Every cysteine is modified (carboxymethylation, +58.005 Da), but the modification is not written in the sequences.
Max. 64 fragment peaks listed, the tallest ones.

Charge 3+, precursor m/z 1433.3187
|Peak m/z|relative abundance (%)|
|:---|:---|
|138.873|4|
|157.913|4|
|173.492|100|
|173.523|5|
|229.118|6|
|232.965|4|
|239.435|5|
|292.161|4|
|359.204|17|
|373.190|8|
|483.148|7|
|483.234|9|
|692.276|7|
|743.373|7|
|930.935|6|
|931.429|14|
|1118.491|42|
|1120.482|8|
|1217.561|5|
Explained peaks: {"229.118": "b2", "359.204": "y3", "373.190": "PFQ internal", "692.276": "y6", "930.935": "y17²⁺", "1118.491": "y10", "1217.561": "y11"}
Shortlist:
1. VEYTPYEEGLHSVDVTYDGSPVPSSPFQVPVTEGCDPSR	0.60
Precursor neutral mass: 4296.934 Da

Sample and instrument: Species sampled: Homo sapiens. Recorded for this sample: material: immortalized podocytes, streptavidin pulldown; treatment: BioID bait Rac1; genotype: wild type. Protease: trypsin. The mass spectrometer used for acquisition was Orbitrap Fusion.